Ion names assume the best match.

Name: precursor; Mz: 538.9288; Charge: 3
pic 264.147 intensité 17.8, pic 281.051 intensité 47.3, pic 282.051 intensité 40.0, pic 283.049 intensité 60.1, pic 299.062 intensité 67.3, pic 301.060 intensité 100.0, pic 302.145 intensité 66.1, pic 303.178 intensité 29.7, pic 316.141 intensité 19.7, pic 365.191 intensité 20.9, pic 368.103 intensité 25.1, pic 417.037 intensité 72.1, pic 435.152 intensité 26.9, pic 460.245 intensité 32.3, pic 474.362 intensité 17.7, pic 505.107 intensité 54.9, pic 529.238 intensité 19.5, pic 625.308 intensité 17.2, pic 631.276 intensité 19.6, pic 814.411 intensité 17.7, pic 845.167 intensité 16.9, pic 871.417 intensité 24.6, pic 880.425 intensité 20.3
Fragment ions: y4 460.245, y8 871.417, b3 +C(+57.02)HH 435.152, b5 +PV 631.276, b5++ 316.141, b8-H2O 880.425
Proposed peptide: C(+57.02)HHPVIGPEQPESK - probable
Calculated monoisotopic mass: 1613.7620 Da
Precursor mass error: +1.6 ppm
Cleavages seen: 4 of 13
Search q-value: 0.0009
Organism: Myxococcus xanthus

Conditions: In terms of species, the sample is from Myxococcus xanthus DK 1622. Sample details: strain: DK1622 background; material: cells. Enzyme used for proteolysis: trypsin. Instrument: Orbitrap Exploris 480; fragmentation: HCD.